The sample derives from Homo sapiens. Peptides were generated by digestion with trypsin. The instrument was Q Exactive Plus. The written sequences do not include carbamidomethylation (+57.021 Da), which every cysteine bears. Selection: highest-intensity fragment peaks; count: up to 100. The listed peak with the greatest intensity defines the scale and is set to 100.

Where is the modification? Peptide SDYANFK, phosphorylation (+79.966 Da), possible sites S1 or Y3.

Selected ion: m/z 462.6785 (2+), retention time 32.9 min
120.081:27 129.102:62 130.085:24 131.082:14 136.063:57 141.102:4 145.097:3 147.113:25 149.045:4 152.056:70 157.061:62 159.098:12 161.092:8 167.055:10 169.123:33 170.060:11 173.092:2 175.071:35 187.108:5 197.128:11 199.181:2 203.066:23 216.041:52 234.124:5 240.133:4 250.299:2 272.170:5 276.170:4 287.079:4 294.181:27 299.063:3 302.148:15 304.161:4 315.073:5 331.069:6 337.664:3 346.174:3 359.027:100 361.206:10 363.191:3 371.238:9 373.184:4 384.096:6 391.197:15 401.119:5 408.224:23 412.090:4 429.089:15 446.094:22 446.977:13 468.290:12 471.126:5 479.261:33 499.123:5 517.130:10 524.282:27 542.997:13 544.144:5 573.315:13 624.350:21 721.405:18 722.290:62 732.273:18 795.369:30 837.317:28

It sits on Y3: SDY[Phospho]ANFK. What is seen for b2 at 203.066, y5 at 722.290 and y6 at 837.317 fits Y3 and does not fit S1.

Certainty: high, 99%
Fragment annotation:
| m/z | ion |
|---|---|
| 120.081 | immonium F |
| 129.102 | y1-H2O |
| 130.085 | y1-NH3 |
| 147.113 | y1 |
| 175.071 | a2 |
| 203.066 | b2 |
| 216.041 | immonium Y(ph) |
| 240.133 | y4(2+) |
| 276.170 | y2-H2O |
| 294.181 | y2 |
| 391.197 | y3-NH3 |
| 408.224 | y3 |
| 446.094 | b3 |
| 479.261 | y4 |
| 499.123 | b4-H2O |
| 517.130 | b4 |
| 544.144 | int(DY[Phospho]AN) |
| 722.290 | y5 |
| 837.317 | y6 |